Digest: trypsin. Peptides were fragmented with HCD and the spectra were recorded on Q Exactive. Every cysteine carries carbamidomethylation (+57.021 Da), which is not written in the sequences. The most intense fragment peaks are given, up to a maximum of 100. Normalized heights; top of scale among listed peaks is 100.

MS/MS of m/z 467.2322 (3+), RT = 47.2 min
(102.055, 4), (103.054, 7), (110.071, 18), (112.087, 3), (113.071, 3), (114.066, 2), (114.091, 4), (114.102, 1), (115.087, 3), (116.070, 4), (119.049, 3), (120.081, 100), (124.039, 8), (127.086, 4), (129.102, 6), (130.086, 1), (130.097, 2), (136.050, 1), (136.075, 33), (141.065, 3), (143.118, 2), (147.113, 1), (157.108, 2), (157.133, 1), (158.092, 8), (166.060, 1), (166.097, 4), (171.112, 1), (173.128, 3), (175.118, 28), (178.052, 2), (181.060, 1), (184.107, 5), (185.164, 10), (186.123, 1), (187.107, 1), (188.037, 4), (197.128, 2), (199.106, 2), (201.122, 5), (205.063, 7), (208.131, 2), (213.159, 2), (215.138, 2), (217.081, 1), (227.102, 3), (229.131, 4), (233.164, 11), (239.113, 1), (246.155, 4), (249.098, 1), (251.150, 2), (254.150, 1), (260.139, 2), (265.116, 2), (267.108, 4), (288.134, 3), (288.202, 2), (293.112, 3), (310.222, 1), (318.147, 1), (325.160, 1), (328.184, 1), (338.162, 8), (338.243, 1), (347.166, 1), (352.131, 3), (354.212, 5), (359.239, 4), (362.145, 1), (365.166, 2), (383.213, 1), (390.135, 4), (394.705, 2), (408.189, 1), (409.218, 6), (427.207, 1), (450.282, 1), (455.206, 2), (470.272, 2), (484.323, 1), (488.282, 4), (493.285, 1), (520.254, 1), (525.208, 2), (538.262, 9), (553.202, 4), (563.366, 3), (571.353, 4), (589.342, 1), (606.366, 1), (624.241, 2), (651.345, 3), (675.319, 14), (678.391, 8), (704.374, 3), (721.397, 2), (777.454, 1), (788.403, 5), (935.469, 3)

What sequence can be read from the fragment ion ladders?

The precursor's neutral mass is 1398.675 Da, given m/z 467.2322 and charge 3+.

Reading from the C-terminal end, the y series starts at water plus a proton (19.018):
y1 175.118: +156.100 = R
y2 246.155: +71.037 = A
y3 409.218: +163.063 = Y
y4 538.262: +129.044 = E
y5 675.319: +137.057 = H
y6 788.403: +113.084 = L/I
y7 935.469: +147.066 = F
How far from the last y ion to MH+? 464.21 = an unresolved gap

Combined: <464.21>FLHEYAR. These steps give only the mass of each gap. Any L could be I.

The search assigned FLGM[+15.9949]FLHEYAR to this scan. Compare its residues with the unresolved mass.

FLGM[+15.9949] weighs 464.209, for the gap of 464.21.
The whole peptide comes to 1398.675 Da, against 1398.675 measured.

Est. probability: 0.99
Peak annotations: 102.055: imm. E | 110.071: imm. H | 112.087: imm. R-NH3 | 120.081: imm. F | 136.075: imm. Y | 143.118: int(LG-CO) | 157.108: y1-H2O | 158.092: y1-NH3 | 171.112: int(LG) | 175.118: y1 | 205.063: int(GM[+15.9949]) | 229.131: y2-NH3 | 233.164: a2 | 239.113: int(HE-CO) | 246.155: y2 | 249.098: int(HE-H2O) | 251.150: int(LH) | 265.116: int(EY-CO) | 267.108: int(HE) | 293.112: int(EY) | 318.147: int(LGM[+15.9949]) | 338.162: y5(2+) | 352.131: int(GM[+15.9949]F) | 394.705: y6(2+) | 409.218: y3 | 520.254: y4-H2O | 538.262: y4 | 675.319: y5 | 788.403: y6 | 935.469: y7